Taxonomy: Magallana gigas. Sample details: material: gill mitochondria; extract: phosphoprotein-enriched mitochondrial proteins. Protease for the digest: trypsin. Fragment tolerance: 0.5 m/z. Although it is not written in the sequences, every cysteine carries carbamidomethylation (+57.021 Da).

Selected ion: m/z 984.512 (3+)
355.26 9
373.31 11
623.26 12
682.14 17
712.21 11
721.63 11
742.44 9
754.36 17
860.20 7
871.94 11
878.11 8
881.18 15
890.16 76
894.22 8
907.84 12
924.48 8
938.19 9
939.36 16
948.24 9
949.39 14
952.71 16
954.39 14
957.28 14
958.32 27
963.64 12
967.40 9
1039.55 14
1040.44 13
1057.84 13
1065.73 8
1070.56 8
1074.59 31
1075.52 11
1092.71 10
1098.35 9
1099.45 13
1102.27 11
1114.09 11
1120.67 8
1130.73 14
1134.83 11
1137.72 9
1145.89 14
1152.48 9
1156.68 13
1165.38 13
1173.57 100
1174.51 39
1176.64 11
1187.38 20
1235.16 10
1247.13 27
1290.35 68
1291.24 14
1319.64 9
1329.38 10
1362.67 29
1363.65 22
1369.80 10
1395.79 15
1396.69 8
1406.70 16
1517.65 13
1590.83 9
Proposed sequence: LGNVVLYTDVVPSTMPLLDGLMYSEPK [fairly high, 90%]
Chemical formula: C134H215N29O41S2; Share of listed intensity explained: 53%; Residues whose order the peaks leave open: L1-V5, L6-V10, P12-M15, P16-L17, G20-L21, E25-K27
Fragment ions:
355.26 9 unassigned
373.31 11 y3
623.26 12 y5
682.14 17 unassigned
712.21 11 unassigned
721.63 11 unassigned
742.44 9 b7-NH3
754.36 17 y6
860.20 7 unassigned
871.94 11 unassigned
878.11 8 unassigned
881.18 15 unassigned
890.16 76 y16 2+
894.22 8 unassigned
907.84 12 unassigned
924.48 8 y8
938.19 9 unassigned
939.36 16 y17 2+
948.24 9 b18-H2O 2+
949.39 14 unassigned
952.71 16 unassigned
954.39 14 unassigned
957.28 14 b18 2+
958.32 27 unassigned
963.64 12 unassigned
967.40 9 unassigned
1039.55 14 y9
1040.44 13 unassigned
1057.84 13 unassigned
1065.73 8 unassigned
1070.56 8 unassigned
1074.59 31 b10
1075.52 11 b10 isotope
1092.71 10 unassigned
1098.35 9 unassigned
1099.45 13 b21 2+
1102.27 11 unassigned
1114.09 11 unassigned
1120.67 8 unassigned
1130.73 14 unassigned
1134.83 11 unassigned
1137.72 9 unassigned
1145.89 14 unassigned
1152.48 9 y10
1156.68 13 unassigned
1165.38 13 b22 2+
1173.57 100 b11
1174.51 39 b11 isotope
1176.64 11 unassigned
1187.38 20 unassigned
1235.16 10 y22 2+
1247.13 27 b23 2+
1290.35 68 b24 2+
1291.24 14 unassigned
1319.64 9 unassigned
1329.38 10 unassigned
1362.67 29 y12
1363.65 22 y12 isotope
1369.80 10 unassigned
1395.79 15 unassigned
1396.69 8 unassigned
1406.70 16 unassigned
1517.65 13 unassigned
1590.83 9 unassigned